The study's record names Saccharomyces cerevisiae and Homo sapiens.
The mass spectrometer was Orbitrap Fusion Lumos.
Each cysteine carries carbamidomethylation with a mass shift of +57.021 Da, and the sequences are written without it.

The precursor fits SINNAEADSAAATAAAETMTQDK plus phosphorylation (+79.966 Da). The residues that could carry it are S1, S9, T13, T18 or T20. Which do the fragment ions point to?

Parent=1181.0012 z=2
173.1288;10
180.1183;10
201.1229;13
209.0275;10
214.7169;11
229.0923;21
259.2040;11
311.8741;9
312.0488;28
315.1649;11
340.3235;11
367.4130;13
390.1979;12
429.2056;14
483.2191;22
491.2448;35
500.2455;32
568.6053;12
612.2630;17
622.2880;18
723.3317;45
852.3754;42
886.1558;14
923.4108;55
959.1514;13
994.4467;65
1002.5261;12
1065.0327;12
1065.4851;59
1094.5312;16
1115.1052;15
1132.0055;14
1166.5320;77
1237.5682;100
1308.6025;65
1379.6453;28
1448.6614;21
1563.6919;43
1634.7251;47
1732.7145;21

It is S9, and not T13, that fits y11+ at 1166.5320, y12+ at 1237.5682 and y13+ at 1308.6025. Putting the modification on S9 matches b4+ at 429.2056, b5+ at 500.2455 and y17+ at 1732.7145; putting it on S1 does not. The ion evidence from y9+ at 994.4467, y11+ at 1166.5320 and y12+ at 1237.5682 matches a modified S9 and not a modification on T18. The position is S9, as in SINNAEADS(+79.97)AAATAAAETMTQDK.

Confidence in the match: confident, 99%
Peak assignments: 173.13 a2+, 201.12 b2+, 229.09 int. NN, 315.16 b3+, 390.20 y3+, 429.21 b4+, 483.22 b5-NH3+, 491.24 y4+, 500.25 b5+, 612.26 b6-NH3+, 622.29 y5+, 723.33 y6+, 852.38 y7+, 923.41 y8+, 994.45 y9+, 1065.49 y10+, 1132.01 precursor-H3PO4++, 1166.53 y11+, 1237.57 y12+, 1308.60 y13+, 1379.65 y14+, 1448.66 y15-H3PO4+, 1563.69 y16-H3PO4+, 1634.73 y17-H3PO4+, 1732.71 y17+